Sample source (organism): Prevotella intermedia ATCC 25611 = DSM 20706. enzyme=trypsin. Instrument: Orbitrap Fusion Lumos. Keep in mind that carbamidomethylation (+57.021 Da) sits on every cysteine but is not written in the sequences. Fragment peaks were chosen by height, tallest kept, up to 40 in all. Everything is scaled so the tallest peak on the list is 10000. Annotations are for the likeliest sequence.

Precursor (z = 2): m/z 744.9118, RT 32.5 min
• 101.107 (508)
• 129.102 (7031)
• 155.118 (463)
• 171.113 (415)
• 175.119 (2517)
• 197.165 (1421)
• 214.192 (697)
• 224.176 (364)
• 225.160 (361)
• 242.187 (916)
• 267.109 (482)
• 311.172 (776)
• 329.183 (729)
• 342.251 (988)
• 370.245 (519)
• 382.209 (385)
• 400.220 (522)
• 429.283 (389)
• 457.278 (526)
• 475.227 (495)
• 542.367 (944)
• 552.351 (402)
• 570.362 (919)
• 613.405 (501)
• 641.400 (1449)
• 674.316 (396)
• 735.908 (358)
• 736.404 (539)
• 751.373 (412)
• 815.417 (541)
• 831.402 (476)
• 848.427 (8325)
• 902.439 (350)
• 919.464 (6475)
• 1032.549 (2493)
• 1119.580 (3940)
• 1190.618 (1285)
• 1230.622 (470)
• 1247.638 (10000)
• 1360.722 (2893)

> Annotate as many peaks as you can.
175.119 = y1 | 475.227 = y4 | 751.373 = y6 | 848.427 = y7 | 919.464 = y8 | 1032.549 = y9 | 1119.580 = y10 | 1190.618 = y11 | 1247.638 = y12 | 1360.722 = y13 | 242.187 = b2 | 370.245 = b4 | 457.278 = b5 | 570.362 = b6 | 641.400 = b7 | 831.402 = y7-NH3 | 902.439 = y8-NH3 | 1230.622 = y12-NH3 | 224.176 = b2-H2O | 225.160 = b2-NH3 | 552.351 = b6-H2O | 101.107 = a1 | 214.192 = a2 | 342.251 = a4 | 429.283 = a5 | 542.367 = a6 | 613.405 = a7 | 735.908 = precursor-H2O 2+ | 736.404 = precursor-NH3 2+ | 171.113 = int IG | 329.183 = int IGAS | 674.316 = int PYLNAD

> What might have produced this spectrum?
#1 KIGASIAPYLNADR (prob. 99%)